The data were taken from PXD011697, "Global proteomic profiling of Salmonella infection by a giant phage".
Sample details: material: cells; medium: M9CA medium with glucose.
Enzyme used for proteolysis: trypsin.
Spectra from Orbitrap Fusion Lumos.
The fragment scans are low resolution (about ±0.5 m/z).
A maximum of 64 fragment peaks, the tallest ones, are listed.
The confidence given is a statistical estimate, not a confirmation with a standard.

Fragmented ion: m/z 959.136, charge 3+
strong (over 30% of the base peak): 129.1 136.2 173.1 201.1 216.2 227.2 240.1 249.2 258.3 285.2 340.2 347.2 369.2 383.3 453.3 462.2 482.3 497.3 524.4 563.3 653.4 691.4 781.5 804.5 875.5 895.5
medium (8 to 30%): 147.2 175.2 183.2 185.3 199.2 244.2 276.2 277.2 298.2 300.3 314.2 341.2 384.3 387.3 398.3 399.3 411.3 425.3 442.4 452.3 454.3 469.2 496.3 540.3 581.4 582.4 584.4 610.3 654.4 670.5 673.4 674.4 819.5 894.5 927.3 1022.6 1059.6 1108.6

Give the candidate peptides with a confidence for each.
AEVSQSIPEILAEQQETM(+15.99)ALQTDAEK 0.99

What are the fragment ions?
129.1 (y1-H2O) | 147.2 (y1) | 173.1 (a2) | 201.1 (b2) | 276.2 (y2) | 300.3 (b3) | 347.2 (y3) | 369.2 (b4-H2O) | 387.3 (b4) | 462.2 (y4) | 563.3 (y5) | 673.4 (y6-H2O) | 691.4 (y6) | 804.5 (y7) | 819.5 (y14(2+)) | 875.5 (y8) | 1022.6 (y9)

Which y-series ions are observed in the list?
y1, y2, y3, y4, y5, y6, y7, y8, y9 and y14.